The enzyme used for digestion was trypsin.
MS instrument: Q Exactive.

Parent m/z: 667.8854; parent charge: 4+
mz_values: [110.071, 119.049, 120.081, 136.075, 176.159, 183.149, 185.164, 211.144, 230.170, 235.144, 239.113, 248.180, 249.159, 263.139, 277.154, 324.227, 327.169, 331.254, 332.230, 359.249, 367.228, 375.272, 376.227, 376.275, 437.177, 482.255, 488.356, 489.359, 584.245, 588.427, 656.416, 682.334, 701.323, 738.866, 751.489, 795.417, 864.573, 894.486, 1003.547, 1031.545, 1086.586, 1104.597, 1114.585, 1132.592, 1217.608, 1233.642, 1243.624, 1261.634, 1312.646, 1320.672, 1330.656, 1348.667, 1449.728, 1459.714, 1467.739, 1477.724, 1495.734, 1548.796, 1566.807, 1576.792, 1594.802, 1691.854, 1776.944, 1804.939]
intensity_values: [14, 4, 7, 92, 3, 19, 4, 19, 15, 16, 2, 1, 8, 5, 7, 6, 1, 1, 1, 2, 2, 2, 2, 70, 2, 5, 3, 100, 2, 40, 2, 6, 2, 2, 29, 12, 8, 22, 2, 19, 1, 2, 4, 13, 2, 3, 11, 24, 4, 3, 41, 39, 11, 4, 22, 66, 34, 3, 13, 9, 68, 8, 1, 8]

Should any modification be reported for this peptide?
Yes. Reportable: a TMT 6/10/11-plex tag on the N-terminus and a TMT 6/10/11-plex tag on K19.

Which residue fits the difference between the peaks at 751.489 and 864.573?
A residue mass of 113.084, that of leucine or isoleucine (L/I), matches the observed gap of 113.084.

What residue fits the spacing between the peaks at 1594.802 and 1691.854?
A gap of 97.052 fits proline (P), residue mass 97.053.

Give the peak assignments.
Imm-H 110.071 | Imm-F 120.081 | Imm-Y 136.075 | internal PI-CO 183.149 | internal PI 211.144 | intact tag 230.170 | internal YV-CO 235.144 | internal HT 239.113 | internal LY-CO 249.159 | internal YV 263.139 | internal LY 277.154 | internal PIL 324.227 | y1-NH3 359.249 | b1 367.228 | y1 376.275 | b2 482.255 | y2 489.359 | y3 588.427 | b4 682.334 | y4 751.489 | b5 795.417 | y5 864.573 | b6 894.486 | a7 1003.547 | b7 1031.545 | a8 1104.597 | b8-H2O 1114.585 | b8 1132.592 | a9 1233.642 | b9-H2O 1243.624 | b9 1261.634 | a10 1320.672 | b10-H2O 1330.656 | b10 1348.667 | a11 1467.739 | b11-H2O 1477.724 | b11 1495.734 | a12 1566.807 | b12-H2O 1576.792 | b12 1594.802 | b13 1691.854 | a14 1776.944 | b14 1804.939

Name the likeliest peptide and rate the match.
* [TMT6plex]-HDAEIVHTESFVPILYVLK[TMT6plex] [99%]

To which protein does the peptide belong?
aldehyde dehydrogenase (NAD(+)) (NEMVEDRAFT_v1g175287, A7SXC6), residues 426 to 444 (other genes whose proteins hold it: 1).

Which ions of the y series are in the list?
y1, y2, y3, y4 and y5.